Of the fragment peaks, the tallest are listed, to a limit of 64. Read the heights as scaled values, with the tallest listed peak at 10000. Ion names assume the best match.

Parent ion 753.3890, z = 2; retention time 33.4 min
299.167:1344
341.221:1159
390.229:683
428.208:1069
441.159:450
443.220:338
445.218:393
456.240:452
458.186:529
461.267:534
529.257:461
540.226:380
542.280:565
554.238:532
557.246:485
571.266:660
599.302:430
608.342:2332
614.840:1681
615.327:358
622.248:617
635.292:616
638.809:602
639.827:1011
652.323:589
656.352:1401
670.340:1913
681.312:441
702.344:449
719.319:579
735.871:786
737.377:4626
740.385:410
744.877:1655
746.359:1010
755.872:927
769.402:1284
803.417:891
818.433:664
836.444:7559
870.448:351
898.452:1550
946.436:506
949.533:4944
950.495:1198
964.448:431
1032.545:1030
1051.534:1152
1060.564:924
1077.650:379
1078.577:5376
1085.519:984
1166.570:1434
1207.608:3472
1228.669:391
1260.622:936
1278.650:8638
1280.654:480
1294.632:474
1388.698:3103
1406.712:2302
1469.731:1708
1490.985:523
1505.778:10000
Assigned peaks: 390.229 -> y4, 461.267 -> y5 +A, 608.342 -> y6 +F, 737.377 -> y7 +E, 836.444 -> y8 +V, 949.533 -> y9 +L, 1078.577 -> y10 +E, 1207.608 -> y11 +E, 1278.650 -> y12 +A, 639.827 -> y12^2, 1406.712 -> y13 +Q, 299.167 -> b3 +VQA, 428.208 -> b4 +E, 557.246 -> b5 +E, 670.340 -> b6 +L, 769.402 -> b7 +V, 898.452 -> b8 +E, 1260.622 -> b12, 818.433 -> y8-H2O, 1060.564 -> y10-H2O, 1388.698 -> y13-H2O, 540.226 -> b5-NH3, 652.323 -> b6-H2O, 529.257 -> a5, 870.448 -> a8, 744.877 -> precursor-NH3^2, 1505.778 -> precursor, 458.186 -> int. QAEE
Top hit: VQAEELVEFASGVK - almost certain
PTMs: none | Chemical formula: C67H108N16O23 | Precursor mass error: -9.2 ppm | Share of listed intensity explained: 72% | Source protein: ATP synthase subunit alpha (PDIGIT_LOCUS2153, A0A9W4U388) | Location: 91-104 | Protein's organism: Periconia digitata | Peptide ends: one end was not made by the enzyme | Order taken from the database: S11-G12, V13-K14

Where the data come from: The sample analysed here came from Periconia digitata. The sample: strain: Y3 (CNCM I-4278); material: mycelium. The protease here was trypsin. Instrument of acquisition: timsTOF Pro.